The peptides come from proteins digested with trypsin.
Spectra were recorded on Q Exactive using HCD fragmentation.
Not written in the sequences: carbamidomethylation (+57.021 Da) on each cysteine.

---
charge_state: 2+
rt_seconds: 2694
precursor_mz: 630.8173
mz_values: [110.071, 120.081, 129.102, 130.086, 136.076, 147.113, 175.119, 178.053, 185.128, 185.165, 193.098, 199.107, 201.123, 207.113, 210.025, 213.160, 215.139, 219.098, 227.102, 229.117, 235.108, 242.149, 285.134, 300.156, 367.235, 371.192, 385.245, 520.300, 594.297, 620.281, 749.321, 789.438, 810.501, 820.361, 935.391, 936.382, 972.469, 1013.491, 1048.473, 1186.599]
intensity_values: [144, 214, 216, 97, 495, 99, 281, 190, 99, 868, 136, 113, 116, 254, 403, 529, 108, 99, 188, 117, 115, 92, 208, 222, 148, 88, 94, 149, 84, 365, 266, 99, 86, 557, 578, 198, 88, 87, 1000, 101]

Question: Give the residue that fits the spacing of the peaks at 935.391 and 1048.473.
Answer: The separation is 113.082, consistent with leucine or isoleucine (L/I) at residue mass 113.084.

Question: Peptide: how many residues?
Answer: The peptide is 11 residues long.

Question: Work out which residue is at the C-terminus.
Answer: Arginine (R)

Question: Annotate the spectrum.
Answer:
175.119 → y1
185.165 → a2
201.123 → internal LD-CO
213.160 → b2
229.117 → internal LD
300.156 → internal LDA
620.281 → y5
749.321 → y6
820.361 → y7
935.391 → y8
1048.473 → y9

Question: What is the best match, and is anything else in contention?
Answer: LVLDAEGCLDR
Confidence in the match: near certain, 99%

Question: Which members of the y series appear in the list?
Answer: y1, y5, y6, y7, y8 and y9.

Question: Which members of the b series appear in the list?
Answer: b2.

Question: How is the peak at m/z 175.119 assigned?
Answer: The ion y1 accounts for m/z 175.119: the last residue (R), charge 1+.

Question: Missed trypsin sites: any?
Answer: The peptide contains none.